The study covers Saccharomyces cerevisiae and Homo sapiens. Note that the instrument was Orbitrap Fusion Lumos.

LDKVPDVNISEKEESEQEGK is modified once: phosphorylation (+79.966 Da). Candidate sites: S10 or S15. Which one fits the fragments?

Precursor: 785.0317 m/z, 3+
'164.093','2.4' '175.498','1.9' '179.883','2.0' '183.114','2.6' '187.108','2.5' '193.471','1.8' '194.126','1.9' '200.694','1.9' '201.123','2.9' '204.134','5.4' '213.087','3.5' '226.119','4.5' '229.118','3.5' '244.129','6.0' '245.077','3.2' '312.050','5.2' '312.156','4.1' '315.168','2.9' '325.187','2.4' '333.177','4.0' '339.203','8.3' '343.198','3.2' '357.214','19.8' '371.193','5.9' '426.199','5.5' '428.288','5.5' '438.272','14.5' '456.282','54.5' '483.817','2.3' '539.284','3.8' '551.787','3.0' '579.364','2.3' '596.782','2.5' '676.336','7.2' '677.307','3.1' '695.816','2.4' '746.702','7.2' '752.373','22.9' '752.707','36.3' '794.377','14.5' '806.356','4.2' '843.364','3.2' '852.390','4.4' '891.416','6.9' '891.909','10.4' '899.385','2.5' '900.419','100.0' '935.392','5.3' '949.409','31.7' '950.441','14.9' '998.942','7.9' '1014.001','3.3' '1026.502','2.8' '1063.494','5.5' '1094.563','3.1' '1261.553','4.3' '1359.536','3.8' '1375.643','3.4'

The ions y7 at 806.356, y8 at 935.392 and y9 at 1063.494 fit S10 and not S15. S10 carries the modification: LDKVPDVNIS[+79.9663]EKEESEQEGK.

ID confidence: high
Assigned peaks:
mz,ion
187.108,y2-NH3
201.123,a2
204.134,y2
213.087,int PD
229.118,b2
244.129,int DK
312.156,int VPD
315.168,y3-H2O
333.177,y3
339.203,b3-H2O
343.198,int DKV
357.214,b3
426.199,int PDVN
428.288,a4
438.272,b4-H2O
456.282,b4
539.284,int PDVNI
677.307,y6
752.373,parent-H3PO4+++
752.707,parent-H3PO4+++ isotope
794.377,y14-H3PO4++
806.356,y7
843.364,y14++
900.419,y16-H3PO4++
935.392,y8
949.409,y16++
998.942,y17++
1014.001,y18-H3PO4++
1026.502,b18-H3PO4++
1063.494,y9
1261.553,y11-H3PO4
1359.536,y11